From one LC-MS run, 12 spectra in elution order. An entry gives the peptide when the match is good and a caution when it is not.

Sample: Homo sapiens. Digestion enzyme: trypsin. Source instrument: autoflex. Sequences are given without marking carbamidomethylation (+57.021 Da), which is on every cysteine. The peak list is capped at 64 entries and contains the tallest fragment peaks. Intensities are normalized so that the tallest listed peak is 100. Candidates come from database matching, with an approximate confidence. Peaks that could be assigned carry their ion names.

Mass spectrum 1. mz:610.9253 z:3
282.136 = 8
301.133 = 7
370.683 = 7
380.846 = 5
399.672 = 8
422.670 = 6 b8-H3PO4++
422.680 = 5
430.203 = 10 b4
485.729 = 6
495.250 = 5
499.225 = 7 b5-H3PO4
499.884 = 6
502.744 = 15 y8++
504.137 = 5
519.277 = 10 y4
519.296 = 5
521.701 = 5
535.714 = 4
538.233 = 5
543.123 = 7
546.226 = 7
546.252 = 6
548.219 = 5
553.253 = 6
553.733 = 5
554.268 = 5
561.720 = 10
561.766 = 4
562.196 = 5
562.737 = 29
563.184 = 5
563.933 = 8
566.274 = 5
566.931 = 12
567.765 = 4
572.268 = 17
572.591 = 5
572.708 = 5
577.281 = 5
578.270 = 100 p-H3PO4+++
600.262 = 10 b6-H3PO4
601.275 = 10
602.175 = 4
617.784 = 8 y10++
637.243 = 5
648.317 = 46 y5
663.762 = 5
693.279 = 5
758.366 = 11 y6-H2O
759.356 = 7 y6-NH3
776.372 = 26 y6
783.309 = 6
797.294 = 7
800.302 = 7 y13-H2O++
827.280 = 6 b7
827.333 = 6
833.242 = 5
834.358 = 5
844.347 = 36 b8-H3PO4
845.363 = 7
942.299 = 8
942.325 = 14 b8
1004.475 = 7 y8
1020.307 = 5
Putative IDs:
#1 RGDTS(ph)TEDIQEEKDK [strong, 90%]
#2 RGDTST(ph)EDIQEEKDK [very weak, 5%]
PTMs: phosphorylation on S5
Molecular formula: C69H116N21O35P
Theoretical neutral mass: 1829.7680 Da
Share of listed intensity explained: 51%
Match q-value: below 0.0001
Protein's organism: Homo sapiens
Observed mass: 1829.754 Da
Order taken from the database: R1-T4, T6-E7, E12-K15

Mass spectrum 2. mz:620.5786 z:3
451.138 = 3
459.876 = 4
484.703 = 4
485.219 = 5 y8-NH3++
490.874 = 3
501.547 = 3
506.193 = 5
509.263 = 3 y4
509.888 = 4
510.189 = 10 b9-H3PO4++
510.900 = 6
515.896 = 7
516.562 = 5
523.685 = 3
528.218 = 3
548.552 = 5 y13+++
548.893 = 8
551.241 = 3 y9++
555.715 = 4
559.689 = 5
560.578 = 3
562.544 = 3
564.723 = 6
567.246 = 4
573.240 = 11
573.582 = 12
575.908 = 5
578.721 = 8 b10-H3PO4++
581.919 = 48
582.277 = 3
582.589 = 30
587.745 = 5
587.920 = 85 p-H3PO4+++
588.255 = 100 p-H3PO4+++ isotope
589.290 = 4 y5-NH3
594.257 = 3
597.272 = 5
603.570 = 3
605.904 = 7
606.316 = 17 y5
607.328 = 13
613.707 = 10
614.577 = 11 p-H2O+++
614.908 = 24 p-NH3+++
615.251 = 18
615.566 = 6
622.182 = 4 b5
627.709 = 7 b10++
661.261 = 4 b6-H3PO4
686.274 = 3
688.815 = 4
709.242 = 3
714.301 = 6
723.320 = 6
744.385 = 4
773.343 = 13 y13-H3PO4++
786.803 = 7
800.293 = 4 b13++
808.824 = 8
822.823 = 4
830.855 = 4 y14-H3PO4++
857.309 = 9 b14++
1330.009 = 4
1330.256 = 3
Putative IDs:
#1 TDTS(ph)HHDQDHPTFNK [moderate, 70%]
#2 TDT(ph)SHHDQDHPTFNK [very weak, 30%]
Protein's organism: Homo sapiens
Observed mass: 1858.714 Da

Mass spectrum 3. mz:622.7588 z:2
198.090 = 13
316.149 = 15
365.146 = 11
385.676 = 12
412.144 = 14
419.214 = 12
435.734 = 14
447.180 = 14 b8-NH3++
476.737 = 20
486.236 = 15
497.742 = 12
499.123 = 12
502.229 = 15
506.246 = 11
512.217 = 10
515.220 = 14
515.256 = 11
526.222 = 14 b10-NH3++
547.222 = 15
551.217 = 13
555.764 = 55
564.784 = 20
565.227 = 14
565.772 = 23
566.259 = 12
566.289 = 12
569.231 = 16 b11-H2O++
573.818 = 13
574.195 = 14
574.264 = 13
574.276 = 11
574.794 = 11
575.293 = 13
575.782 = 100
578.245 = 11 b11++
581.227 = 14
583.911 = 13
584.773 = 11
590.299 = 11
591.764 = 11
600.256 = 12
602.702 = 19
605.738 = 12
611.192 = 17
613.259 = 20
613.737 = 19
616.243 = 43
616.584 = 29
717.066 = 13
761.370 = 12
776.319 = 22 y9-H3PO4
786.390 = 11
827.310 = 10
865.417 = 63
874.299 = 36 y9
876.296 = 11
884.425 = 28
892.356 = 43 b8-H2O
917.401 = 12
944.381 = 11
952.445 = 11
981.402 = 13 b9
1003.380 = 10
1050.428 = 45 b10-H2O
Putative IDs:
#1 ELKPM(ox)AS(ph)GASSA [strong, 90%]
PTMs: oxidation on M5 and phosphorylation on S7
Molecular formula: C47H82N13O22PS
Theoretical neutral mass: 1243.5156 Da
Share of listed intensity explained: 18%
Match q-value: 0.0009
Protein's organism: Homo sapiens
Observed mass: 1243.503 Da
Order taken from the database: E1-K3, P4-A9

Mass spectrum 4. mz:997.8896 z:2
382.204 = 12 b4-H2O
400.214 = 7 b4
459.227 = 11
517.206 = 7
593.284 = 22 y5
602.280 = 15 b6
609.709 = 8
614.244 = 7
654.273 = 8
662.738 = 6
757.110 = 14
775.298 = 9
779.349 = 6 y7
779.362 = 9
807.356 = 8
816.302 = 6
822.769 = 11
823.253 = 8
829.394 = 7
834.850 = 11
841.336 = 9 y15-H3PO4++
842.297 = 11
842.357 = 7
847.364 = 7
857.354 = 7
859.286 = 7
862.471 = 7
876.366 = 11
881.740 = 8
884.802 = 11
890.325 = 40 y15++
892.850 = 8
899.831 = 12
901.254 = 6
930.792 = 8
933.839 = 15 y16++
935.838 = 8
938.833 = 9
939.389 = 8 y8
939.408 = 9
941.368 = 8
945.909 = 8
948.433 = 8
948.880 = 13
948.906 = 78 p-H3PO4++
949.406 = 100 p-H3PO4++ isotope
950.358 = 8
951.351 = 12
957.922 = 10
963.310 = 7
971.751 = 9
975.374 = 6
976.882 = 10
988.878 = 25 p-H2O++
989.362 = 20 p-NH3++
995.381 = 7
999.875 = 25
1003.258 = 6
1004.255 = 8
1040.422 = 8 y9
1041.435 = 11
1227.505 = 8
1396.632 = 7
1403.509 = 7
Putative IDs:
#1 KSPSSDS(ph)WTCADTSTER [strong, 85%]
#2 KSPSS(ph)DSWTCADTSTER [very weak, 10%]
PTMs: phosphorylation on S7
Molecular formula: C76H120N23O36PS
Theoretical neutral mass: 1993.7725 Da
Share of listed intensity explained: 45%
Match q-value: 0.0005
Protein's organism: Homo sapiens
Observed mass: 1993.765 Da
Order taken from the database: P3-S4, S5-D6, S7-W8, A11-D12, T13-R17

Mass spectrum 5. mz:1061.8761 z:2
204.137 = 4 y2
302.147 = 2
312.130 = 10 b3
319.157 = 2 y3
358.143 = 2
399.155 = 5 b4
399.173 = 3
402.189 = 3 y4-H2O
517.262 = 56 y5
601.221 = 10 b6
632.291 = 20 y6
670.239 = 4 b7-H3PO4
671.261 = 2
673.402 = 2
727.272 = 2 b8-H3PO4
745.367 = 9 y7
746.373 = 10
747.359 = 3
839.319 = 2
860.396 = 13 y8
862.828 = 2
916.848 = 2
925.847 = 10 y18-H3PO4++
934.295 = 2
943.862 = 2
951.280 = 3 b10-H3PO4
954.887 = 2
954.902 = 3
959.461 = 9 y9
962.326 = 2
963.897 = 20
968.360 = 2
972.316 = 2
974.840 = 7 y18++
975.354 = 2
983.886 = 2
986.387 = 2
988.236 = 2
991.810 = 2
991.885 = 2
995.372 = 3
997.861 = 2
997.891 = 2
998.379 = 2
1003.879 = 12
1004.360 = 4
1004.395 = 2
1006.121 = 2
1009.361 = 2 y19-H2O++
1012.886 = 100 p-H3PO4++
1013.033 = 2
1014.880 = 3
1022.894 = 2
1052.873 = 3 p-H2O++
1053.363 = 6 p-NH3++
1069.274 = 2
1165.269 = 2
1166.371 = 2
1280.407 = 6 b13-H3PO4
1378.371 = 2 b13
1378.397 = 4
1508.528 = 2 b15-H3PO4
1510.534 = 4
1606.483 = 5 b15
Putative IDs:
#1 SSHSSDS(ph)GGS(ph)DVDLDPTDGK [strong, 90%]
#2 SSHSS(ph)DSGGS(ph)DVDLDPTDGK [very weak, 5%]
PTMs: phosphorylation on S7 and phosphorylation on S10
Molecular formula: C76H121N23O44P2
Theoretical neutral mass: 2121.7413 Da
Share of listed intensity explained: 70%
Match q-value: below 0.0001
Protein's organism: Homo sapiens
Observed mass: 2121.738 Da
Order taken from the database: S5-D6, S7-D11, P16-T17, G19-K20

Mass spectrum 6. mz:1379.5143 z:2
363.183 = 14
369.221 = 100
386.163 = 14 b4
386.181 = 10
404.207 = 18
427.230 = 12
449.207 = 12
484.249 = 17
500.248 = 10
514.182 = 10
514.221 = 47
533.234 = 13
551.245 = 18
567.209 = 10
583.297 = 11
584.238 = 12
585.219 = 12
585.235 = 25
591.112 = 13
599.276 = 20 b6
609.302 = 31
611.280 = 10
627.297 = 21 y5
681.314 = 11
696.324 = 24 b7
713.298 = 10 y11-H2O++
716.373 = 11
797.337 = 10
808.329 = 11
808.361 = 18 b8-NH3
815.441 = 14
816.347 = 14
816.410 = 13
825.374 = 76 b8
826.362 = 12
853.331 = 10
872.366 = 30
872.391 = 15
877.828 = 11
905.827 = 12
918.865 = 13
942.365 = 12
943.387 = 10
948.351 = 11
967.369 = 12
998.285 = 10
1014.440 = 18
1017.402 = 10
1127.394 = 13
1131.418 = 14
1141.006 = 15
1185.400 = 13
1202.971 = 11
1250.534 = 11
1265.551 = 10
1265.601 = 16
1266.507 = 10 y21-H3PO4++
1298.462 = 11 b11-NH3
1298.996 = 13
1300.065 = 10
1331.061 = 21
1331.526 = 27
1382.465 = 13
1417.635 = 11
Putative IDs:
#1 QEGAVNPES(ph)CYYYCAVCDYTTK [very weak, 30%]
#2 QEGAVNPESCYYYCAVCDYTT(ph)K [very weak, 25%]
#3 QEGAVNPESCYYYCAVCDYT(ph)TK [very weak, 15%]
#4 QEGAVNPESCY(ph)YYCAVCDYTTK [very weak, 5%]
Observed mass: 2757.014 Da

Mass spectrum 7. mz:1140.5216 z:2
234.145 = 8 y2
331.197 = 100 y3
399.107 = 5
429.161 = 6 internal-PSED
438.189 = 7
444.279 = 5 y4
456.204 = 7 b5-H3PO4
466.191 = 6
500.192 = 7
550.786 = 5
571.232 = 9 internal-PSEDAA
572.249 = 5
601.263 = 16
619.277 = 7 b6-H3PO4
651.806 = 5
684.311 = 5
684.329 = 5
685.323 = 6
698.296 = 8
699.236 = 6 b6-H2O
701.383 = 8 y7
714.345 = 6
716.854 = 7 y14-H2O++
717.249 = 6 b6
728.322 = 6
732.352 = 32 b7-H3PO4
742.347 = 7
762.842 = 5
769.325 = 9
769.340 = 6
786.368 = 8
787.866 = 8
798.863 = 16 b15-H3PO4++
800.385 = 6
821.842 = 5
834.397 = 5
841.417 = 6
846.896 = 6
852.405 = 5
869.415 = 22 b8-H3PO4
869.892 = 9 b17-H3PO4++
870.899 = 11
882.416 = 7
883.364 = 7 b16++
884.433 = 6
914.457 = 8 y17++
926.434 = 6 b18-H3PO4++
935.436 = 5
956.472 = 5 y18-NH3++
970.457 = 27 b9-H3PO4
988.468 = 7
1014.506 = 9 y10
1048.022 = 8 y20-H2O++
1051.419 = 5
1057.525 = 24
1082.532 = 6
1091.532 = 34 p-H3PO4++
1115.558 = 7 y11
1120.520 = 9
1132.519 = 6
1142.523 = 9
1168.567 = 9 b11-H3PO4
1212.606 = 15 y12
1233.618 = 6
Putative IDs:
#1 S(ph)PSTTYLHTPTPSEDAAIPSK [strong, 90%]
PTMs: phosphorylation on S1
Molecular formula: C96H151N24O38P
Theoretical neutral mass: 2279.0359 Da
Share of listed intensity explained: 59%
Protein's organism: Homo sapiens
Observed mass: 2279.029 Da
Order taken from the database: S1-T4, T5-Y6, L7-T9, P12-E14, D15-A16, S20-K21

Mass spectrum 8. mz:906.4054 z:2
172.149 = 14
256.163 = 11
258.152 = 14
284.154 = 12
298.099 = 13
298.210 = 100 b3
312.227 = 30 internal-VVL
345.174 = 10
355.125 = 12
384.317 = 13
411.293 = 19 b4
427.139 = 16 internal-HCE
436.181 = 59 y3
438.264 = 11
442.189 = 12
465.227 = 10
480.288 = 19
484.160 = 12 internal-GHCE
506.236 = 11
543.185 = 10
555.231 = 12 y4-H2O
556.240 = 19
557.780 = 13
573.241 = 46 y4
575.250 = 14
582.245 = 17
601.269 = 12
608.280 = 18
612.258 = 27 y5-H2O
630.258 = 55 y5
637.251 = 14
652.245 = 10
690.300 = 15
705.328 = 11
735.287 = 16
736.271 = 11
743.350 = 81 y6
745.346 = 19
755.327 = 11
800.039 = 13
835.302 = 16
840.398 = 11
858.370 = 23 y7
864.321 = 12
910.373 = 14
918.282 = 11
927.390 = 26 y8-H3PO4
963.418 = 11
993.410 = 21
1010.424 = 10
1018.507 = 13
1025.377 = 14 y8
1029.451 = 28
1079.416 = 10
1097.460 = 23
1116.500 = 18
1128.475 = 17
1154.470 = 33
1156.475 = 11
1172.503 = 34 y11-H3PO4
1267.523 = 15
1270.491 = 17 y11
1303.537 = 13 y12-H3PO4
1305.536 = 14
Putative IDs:
#1 VVVLMGSTS(ph)DLGHCEK [strong, 90%]
#2 VVVLMGS(ph)TSDLGHCEK [very weak, 5%]
PTMs: phosphorylation on S9
Molecular formula: C72H123N20O28PS2
Theoretical neutral mass: 1810.7995 Da
Share of listed intensity explained: 47%
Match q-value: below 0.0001
Protein's organism: Homo sapiens
Observed mass: 1810.796 Da
Order taken from the database: G6-T8, C14-K16

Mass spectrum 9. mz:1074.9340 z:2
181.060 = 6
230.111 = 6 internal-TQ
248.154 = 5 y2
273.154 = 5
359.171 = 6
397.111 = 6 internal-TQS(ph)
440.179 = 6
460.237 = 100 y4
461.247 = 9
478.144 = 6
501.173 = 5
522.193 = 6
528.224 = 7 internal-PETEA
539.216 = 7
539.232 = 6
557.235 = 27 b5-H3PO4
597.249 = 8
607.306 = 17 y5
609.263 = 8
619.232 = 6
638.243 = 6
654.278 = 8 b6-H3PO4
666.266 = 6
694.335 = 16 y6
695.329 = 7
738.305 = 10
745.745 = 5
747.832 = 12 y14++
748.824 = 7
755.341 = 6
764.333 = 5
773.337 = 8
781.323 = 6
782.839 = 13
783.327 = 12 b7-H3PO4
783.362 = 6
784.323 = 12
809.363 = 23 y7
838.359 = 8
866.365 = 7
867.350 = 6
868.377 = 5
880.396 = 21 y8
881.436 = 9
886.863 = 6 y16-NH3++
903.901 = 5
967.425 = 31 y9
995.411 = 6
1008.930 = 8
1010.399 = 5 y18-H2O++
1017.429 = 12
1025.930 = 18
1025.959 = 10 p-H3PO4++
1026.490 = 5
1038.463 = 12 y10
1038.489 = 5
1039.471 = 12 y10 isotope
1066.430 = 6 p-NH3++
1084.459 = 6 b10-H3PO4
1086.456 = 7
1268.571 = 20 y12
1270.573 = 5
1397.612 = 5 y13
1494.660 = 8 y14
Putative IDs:
#1 (pyro)-QFTQS(ph)PETEASADSFPDTK [strong, 95%]
PTMs: cyclisation to pyroglutamate on the N-terminus and phosphorylation on S5
Molecular formula: C89H130N21O39P
Theoretical neutral mass: 2147.8572 Da
Share of listed intensity explained: 57%
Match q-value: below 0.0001
Protein's organism: Homo sapiens
Observed mass: 2147.853 Da
Order taken from the database: Q1-S5, T8-E9, P16-D17, T18-K19

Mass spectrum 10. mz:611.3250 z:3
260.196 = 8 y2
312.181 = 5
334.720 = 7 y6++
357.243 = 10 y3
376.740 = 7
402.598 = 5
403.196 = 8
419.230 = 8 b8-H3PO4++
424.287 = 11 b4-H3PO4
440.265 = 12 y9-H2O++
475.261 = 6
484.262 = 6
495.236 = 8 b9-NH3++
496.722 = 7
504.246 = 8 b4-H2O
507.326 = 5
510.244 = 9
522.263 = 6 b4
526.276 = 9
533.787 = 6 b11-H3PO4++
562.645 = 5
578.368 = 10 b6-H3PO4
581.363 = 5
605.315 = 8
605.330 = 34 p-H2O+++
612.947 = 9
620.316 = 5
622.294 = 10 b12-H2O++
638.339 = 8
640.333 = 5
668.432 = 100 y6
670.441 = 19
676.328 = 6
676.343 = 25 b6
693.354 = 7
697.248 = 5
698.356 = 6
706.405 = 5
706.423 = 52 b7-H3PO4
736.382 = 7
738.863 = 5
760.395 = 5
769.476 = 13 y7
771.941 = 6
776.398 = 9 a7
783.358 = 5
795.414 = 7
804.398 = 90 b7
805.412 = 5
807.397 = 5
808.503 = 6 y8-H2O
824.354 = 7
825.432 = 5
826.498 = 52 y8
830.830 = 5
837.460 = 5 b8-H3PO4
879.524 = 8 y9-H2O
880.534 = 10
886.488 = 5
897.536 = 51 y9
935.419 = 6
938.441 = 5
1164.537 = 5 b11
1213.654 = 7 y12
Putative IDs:
#1 KIS(ph)LPGQMAGTPITPLK [very strong, 99%]
PTMs: phosphorylation on S3
Molecular formula: C79H139N20O25PS
Theoretical neutral mass: 1830.9679 Da
Share of listed intensity explained: 69%
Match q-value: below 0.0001
Protein's organism: Homo sapiens
Observed mass: 1830.953 Da
Order taken from the database: K1-L4, P12-T14, L16-K17

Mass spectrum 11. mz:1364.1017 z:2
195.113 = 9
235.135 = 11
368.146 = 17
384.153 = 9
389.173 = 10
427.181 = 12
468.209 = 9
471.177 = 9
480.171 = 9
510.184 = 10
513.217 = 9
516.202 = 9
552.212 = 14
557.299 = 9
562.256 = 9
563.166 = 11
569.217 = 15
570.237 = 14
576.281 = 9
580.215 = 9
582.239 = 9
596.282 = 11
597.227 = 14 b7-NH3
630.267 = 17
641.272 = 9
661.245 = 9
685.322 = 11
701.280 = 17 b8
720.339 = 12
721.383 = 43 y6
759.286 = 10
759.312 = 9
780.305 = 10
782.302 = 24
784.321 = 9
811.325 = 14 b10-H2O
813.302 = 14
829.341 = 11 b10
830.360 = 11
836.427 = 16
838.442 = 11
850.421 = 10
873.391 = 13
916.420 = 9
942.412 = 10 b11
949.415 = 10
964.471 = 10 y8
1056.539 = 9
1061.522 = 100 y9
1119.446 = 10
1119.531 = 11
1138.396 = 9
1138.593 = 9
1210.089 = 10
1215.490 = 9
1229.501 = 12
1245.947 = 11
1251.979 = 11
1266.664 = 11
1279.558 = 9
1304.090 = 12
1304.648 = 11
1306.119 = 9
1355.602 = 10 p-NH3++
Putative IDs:
#1 GANDQGASGALSS(ph)DLELPENPYSQVK [very weak, 35%]
#2 GANDQGASGALS(ph)SDLELPENPYSQVK [very weak, 25%]
Observed mass: 2726.189 Da

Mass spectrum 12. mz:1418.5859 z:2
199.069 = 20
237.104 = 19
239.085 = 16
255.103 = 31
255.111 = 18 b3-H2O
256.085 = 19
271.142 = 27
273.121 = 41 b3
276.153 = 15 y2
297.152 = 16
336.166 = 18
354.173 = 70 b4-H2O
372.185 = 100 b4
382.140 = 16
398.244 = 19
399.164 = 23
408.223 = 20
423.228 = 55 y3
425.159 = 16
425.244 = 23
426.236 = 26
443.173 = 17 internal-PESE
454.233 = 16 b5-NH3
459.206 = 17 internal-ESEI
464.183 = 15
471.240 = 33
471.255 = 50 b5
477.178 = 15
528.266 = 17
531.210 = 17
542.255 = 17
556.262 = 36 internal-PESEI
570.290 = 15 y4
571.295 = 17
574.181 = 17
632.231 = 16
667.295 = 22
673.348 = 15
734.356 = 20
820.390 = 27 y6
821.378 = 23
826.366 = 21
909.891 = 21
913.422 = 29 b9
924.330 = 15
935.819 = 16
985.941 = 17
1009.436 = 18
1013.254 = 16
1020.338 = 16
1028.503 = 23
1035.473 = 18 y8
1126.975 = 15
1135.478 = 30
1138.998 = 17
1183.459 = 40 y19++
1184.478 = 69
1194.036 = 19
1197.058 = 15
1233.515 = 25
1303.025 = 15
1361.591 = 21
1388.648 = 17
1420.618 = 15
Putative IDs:
#1 GNTVVPESEISNSY(ph)EDQSSYFFEK [very weak, 25%]
#2 GNTVVPESEISNSYEDQS(ph)SYFFEK [very weak, 25%]
#3 GNTVVPESEISNS(ph)YEDQSSYFFEK [very weak, 20%]
#4 GNTVVPESEIS(ph)NSYEDQSSYFFEK [very weak, 15%]
Protein's organism: Homo sapiens
Observed mass: 2835.157 Da